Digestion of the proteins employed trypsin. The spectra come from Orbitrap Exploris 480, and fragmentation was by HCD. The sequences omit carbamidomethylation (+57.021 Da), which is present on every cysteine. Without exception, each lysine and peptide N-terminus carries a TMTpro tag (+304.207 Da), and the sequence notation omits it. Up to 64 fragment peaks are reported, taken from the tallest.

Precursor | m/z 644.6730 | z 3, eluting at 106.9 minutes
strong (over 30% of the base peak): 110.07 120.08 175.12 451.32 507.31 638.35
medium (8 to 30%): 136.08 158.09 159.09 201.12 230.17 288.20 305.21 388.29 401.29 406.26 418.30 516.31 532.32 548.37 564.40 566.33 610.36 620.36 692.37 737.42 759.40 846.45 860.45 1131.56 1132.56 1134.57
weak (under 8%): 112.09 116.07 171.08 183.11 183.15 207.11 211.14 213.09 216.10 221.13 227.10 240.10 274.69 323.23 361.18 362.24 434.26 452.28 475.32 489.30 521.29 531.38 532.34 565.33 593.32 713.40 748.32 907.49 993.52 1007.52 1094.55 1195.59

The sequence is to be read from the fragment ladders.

The precursor's neutral mass is 1930.997 Da, given m/z 644.6730 and charge 3+.

Reading from the C-terminal end, the y series starts at water plus a proton (19.018):
y1 175.12: +156.10 = R
y2 288.20: +113.08 = L/I
y3 401.29: +113.09 = L/I
y4 516.31: +115.02 = D
y6 759.40: +243.09 = a gap consistent with D + Q, or E + N, or G + W
y7 860.45: +101.05 = T
y8 1007.52: +147.07 = F
y9 1094.55: +87.03 = S
y10 1195.59: +101.04 = T
Last y ion to MH+: 736.41 = a gap, left open

Reading the b ions from the N-terminus, with a proton (1.007) as the start:
b1 406.26: +405.25 = T with the terminal +304.21
b2 507.31: +101.05 = T
b3 638.35: +131.04 = M
b4 737.42: +99.07 = V

Reading, N- to C-terminus: TTMVTSFT<gap 243.09>DLLR (unresolved stretches are given as masses). Each L may be isoleucine.

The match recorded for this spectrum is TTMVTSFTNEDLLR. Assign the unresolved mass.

NE accounts for the 243.09 gap (calc. 243.086).
Its calculated mass is 1930.999 Da, and the precursor gives 1930.997.

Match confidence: 99%
Peak labels: immonium R-NH3 = 112.09 | immonium F = 120.08 | y1-NH3 = 158.09 | y1 = 175.12 | internal VT-H2O = 183.11 | internal VT = 201.12 | internal TN = 216.10 | y2 = 288.20 | whole tag = 305.21 | y3 = 401.29 | b1 = 406.26 | b2-H2O = 489.30 | b2 = 507.31 | y4 = 516.31 | a3 = 610.36 | b3 = 638.35 | b4 = 737.42 | y6 = 759.40 | y7 = 860.45 | b6-H2O = 907.49 | y8 = 1007.52 | y9 = 1094.55 | y10 = 1195.59